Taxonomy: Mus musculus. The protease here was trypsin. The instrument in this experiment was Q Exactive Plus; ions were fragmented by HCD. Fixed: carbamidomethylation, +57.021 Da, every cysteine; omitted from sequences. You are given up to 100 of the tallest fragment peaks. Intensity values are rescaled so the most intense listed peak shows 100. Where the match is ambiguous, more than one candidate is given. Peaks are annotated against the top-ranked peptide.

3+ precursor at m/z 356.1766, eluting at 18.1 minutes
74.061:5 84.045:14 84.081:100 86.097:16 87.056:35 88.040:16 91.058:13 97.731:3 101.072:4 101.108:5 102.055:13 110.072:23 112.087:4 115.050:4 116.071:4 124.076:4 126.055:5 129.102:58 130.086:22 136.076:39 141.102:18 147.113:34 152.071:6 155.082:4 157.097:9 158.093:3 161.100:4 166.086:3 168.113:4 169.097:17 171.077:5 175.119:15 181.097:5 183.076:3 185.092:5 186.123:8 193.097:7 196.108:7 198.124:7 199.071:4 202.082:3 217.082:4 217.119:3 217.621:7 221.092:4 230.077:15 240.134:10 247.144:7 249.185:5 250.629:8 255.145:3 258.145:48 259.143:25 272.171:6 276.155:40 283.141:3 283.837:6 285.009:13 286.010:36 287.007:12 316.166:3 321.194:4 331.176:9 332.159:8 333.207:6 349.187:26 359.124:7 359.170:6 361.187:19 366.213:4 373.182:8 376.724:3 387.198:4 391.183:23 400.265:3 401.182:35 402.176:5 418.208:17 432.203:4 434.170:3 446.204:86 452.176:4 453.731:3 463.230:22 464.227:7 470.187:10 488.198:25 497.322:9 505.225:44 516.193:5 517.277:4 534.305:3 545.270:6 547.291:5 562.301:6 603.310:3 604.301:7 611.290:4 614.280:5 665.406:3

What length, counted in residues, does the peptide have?
9 residues.

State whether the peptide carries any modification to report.
Negative.

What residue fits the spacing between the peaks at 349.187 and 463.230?
The match is asparagine (N): gap 114.043, residue mass 114.043.

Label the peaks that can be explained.
147.113	y1 +K
74.061	y1²⁺
276.155	y2 +E
391.183	y3 +D
505.225	y4 +N
186.123	b2 +KG
349.187	b3 +Y
463.230	b4 +N
562.301	b5 +V
129.102	y1-H2O
130.086	y1-NH3
258.145	y2-H2O
488.198	y4-NH3
432.203	y7-H2O²⁺
168.113	b2-H2O
169.097	b2-NH3
331.176	b3-H2O
332.159	b3-NH3
446.204	b4-NH3
545.270	b5-NH3
101.108	a1
321.194	a3
534.305	a5
84.045	imm E-H2O
84.081	imm K-NH3
87.056	imm N
88.040	imm D
102.055	imm E
136.076	imm Y

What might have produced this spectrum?
KGYNVNDEK (confident)

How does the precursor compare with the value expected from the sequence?
Calculation gives m/z 356.1770, hence an error of -1.0 ppm.

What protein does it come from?
Brain acid soluble protein 1 (Basp1, Q91XV3), residues 10 to 18.

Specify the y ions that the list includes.
y1, y2, y3 and y4.